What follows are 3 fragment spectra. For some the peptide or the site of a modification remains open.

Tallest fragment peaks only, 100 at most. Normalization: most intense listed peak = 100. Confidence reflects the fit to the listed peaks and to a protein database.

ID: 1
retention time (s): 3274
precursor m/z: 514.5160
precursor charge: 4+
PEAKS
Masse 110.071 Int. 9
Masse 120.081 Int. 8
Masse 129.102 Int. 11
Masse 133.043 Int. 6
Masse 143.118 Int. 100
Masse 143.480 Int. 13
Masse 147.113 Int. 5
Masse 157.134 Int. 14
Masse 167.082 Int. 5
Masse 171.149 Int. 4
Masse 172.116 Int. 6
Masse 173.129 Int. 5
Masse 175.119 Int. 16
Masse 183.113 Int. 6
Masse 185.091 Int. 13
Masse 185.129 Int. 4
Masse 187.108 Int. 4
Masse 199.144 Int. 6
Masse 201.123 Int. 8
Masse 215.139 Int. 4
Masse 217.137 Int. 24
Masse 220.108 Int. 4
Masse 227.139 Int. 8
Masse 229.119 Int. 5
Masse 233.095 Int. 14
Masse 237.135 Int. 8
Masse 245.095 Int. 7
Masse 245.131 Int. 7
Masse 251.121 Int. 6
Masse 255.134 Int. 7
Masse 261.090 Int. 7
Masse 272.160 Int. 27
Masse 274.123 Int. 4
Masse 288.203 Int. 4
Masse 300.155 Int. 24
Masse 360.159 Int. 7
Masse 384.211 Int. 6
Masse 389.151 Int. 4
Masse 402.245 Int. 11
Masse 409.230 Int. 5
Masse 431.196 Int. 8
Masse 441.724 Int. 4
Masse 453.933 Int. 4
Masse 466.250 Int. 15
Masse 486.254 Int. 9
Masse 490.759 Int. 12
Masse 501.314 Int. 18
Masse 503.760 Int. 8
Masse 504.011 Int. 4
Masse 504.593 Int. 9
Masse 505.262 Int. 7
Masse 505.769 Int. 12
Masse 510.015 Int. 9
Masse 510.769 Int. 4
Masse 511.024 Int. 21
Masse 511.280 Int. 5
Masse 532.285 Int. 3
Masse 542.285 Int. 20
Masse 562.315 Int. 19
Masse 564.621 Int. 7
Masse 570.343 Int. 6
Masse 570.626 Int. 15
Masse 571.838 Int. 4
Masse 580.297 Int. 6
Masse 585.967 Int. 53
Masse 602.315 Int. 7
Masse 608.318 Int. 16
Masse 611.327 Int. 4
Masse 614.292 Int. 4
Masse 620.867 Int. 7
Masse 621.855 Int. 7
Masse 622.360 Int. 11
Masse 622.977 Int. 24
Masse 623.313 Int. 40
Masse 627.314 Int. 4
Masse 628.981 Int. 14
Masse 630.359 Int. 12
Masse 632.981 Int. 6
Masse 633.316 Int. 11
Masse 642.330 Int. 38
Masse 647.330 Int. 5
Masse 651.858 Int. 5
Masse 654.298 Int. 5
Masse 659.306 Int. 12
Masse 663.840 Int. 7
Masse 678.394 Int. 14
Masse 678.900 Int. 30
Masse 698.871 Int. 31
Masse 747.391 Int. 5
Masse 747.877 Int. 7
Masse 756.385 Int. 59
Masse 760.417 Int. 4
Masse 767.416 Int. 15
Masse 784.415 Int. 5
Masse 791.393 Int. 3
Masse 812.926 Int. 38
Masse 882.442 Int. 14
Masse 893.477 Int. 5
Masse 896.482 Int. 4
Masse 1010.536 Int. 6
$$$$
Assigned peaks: 175.119 is y1 +R; 288.203 is y2 +I; 402.245 is y3 +N; 501.314 is y4 +V; 630.359 is y5 +E; 767.416 is y6 +H; 384.211 is y6++; 882.442 is y7 +D; 441.724 is y7++; 1010.536 is y8 +K; 505.769 is y8++; 562.315 is y9++ +L; 642.330 is y10++ +C[+57.0215]; 698.871 is y11++ +L; 466.250 is y11+++; 756.385 is y12++ +D; 504.593 is y12+++; 812.926 is y13++ +L; 542.285 is y13+++; 585.967 is y14+++ +M; 300.155 is b2 +IE[+57.0215]; 431.196 is b3 +M; 659.306 is b5 +LD; 747.877 is y12-NH3++; 272.160 is a2; 510.015 is precursor-H2O++++; 201.123 is internal LD-CO; 217.137 is internal ML-CO; 229.119 is internal LD; 245.131 is internal ML; 274.123 is internal LC[+57.0215]; 360.159 is internal MLD; 389.151 is internal DLC[+57.0215]; 110.071 is immonium H; 133.043 is immonium C(cam)
Best candidate: IE[+57.0215]MLDLC[+57.0215]LKDHEVNIR
Posterior probability: 50%
Also possible: [+57.0215]-IEMLDLC[+57.0215]LKDHEVNIR, probability 35%; another sequence or form, probability 15%
Source protein: Condensin complex subunit capg-1 (capg-1, G5EFJ4)

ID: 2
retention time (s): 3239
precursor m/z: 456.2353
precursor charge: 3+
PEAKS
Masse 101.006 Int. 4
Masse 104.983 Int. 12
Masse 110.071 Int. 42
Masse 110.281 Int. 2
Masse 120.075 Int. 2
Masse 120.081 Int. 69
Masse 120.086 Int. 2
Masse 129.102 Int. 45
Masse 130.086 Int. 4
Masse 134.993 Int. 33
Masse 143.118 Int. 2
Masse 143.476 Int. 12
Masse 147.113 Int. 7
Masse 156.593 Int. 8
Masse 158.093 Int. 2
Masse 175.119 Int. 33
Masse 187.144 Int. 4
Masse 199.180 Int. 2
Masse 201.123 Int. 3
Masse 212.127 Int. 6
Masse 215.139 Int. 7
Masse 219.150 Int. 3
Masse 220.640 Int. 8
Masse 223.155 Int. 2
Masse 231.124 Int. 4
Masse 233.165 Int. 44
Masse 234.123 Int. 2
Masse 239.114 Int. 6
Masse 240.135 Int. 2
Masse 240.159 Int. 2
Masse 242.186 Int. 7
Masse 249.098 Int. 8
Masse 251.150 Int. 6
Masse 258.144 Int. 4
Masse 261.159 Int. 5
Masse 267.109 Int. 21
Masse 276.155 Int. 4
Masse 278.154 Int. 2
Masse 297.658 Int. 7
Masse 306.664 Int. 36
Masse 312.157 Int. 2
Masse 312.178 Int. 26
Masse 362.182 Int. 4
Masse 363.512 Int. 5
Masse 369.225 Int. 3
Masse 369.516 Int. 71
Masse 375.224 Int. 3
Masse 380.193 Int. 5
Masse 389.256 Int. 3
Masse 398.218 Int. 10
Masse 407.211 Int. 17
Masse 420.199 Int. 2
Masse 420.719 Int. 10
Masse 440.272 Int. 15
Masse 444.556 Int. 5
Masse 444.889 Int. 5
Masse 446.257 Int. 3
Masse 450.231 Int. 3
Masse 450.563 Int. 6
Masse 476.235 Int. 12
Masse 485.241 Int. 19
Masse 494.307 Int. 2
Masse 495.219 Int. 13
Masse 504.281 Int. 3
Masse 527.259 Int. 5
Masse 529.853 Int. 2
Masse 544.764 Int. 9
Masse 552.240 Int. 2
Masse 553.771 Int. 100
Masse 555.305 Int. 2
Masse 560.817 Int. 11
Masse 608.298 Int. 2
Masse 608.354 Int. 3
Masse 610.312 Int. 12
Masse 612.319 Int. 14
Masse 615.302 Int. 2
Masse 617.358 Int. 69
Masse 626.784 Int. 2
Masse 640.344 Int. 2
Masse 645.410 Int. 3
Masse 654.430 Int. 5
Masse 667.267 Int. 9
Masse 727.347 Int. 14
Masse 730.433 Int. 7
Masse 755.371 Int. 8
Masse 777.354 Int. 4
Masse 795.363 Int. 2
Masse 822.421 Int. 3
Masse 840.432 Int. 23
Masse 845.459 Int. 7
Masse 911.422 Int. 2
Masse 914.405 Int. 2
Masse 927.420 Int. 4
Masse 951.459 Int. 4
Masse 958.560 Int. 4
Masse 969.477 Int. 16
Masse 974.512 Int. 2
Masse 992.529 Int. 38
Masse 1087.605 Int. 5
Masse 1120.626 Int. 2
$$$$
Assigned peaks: 175.119 is y1 +R; 312.178 is y2 +H; 156.593 is y2++; 440.272 is y3 +K; 220.640 is y3++; 555.305 is y4 +D; 278.154 is y4++; 612.319 is y5 +G; 306.664 is y5++; 727.347 is y6 +D; 840.432 is y7 +L; 420.719 is y7++; 969.477 is y8 +E; 485.241 is y8++; 553.771 is y9++ +H; 369.516 is y9+++; 610.312 is y10++ +L; 407.211 is y10+++; 261.159 is b2 +FL; 398.218 is b3 +H; 527.259 is b4 +E; 640.344 is b5 +L; 755.371 is b6 +D; 927.420 is b8 +GD; 158.093 is y1-NH3; 212.127 is y3-NH3++; 297.658 is y5-H2O++; 822.421 is y7-H2O; 951.459 is y8-H2O; 476.235 is y8-H2O++; 544.764 is y9-H2O++; 233.165 is a2; 450.231 is precursor-H2O+++; 223.155 is internal LH-CO; 239.114 is internal HE-CO; 249.098 is internal HE-H2O; 251.150 is internal LH; 267.109 is internal HE; 362.182 is internal LHE-H2O; 380.193 is internal LHE; 495.219 is internal HELD; 110.071 is immonium H; 120.081 is immonium F
Best candidate: FLHELDGDKHR
Posterior probability: 99%
Source protein: Condensin complex subunit capg-1 (capg-1, G5EFJ4)
Cleavage: one end was not made by the enzyme

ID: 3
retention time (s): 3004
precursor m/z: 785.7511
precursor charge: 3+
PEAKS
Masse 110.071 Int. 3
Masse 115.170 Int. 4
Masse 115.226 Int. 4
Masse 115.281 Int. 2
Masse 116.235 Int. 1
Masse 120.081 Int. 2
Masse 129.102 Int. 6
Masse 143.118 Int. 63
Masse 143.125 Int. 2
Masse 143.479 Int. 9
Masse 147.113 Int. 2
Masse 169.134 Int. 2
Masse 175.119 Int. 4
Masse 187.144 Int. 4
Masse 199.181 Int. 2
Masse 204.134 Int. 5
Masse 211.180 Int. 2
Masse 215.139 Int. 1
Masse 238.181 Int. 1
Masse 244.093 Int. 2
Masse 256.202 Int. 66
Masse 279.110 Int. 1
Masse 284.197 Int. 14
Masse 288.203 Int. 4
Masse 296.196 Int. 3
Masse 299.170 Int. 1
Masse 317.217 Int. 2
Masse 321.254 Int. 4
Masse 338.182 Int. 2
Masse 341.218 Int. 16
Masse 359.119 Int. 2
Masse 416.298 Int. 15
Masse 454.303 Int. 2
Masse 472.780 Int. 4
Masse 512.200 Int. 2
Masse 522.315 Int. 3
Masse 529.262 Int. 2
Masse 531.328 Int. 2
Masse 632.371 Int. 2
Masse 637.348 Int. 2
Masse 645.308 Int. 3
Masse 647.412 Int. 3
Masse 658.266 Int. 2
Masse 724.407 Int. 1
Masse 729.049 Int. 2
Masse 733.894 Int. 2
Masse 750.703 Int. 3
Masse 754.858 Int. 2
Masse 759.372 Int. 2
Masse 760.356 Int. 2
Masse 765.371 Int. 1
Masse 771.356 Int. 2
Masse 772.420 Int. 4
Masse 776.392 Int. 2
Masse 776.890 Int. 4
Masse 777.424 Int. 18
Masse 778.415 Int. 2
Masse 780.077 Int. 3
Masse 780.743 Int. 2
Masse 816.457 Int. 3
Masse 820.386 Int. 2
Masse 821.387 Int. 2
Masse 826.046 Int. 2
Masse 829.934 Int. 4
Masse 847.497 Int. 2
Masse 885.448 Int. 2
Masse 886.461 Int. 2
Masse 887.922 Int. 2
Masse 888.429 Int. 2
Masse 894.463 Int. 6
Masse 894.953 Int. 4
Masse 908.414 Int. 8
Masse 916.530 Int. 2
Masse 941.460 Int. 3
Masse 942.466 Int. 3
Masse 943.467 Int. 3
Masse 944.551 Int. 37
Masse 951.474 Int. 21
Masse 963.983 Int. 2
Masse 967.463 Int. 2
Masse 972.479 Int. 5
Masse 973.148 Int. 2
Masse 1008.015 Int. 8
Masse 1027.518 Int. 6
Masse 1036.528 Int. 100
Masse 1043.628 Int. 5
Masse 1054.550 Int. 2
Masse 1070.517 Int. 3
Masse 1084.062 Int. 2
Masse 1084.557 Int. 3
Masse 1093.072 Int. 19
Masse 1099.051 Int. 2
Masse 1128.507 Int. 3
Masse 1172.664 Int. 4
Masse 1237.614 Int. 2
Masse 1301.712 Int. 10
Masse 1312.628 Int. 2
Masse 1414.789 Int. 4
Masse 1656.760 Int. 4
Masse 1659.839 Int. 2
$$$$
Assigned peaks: 147.113 is y1 +K; 416.298 is y3 +LR; 531.328 is y4 +D; 632.371 is y5 +T; 847.497 is y7 +SK; 944.551 is y8 +P; 472.780 is y8++; 1043.628 is y9 +V; 522.315 is y9++; 1172.664 is y10 +E; 1301.712 is y11 +E; 1414.789 is y12 +I; 772.420 is y13++ +E; 829.934 is y14++ +D; 894.463 is y15++ +E; 951.474 is y16++ +N; 1008.015 is y17++ +L; 1036.528 is y18++ +G; 1093.072 is y19++ +L; 729.049 is y19+++; 284.197 is b2 +[+57.0215]-IL; 341.218 is b3 +G; 454.303 is b4 +L; 941.460 is b8; 1054.550 is b9 +I; 1312.628 is b11 +EE; 129.102 is y1-H2O; 885.448 is y15-H2O++; 942.466 is y16-H2O++; 1027.518 is y18-H2O++; 1084.062 is y19-H2O++; 1084.557 is y19-NH3++; 143.118 is a1; 256.202 is a2; 780.077 is precursor-NH3+++; 244.093 is internal NE; 359.119 is internal NED; 529.262 is internal PSKTD
Best candidate: [+57.0215]-ILGLNEDEIEEVPSKTDLRK
Posterior probability: 85%
Also possible: another sequence or form, probability 15%
Source protein: Condensin complex subunit capg-1 (capg-1, G5EFJ4)

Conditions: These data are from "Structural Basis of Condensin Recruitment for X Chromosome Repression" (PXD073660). The sample analysed here came from Caenorhabditis elegans. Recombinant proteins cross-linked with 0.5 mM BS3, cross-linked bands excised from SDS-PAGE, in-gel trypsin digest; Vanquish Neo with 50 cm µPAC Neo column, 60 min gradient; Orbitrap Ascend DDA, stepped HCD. The sample: treatment: BS3 cross-linking; dose: 0.5 mM BS3; extract: in-gel trypsin digest of cross-linked bands. Enzymatic digestion was performed using trypsin. The mass spectrometer was Orbitrap Ascend.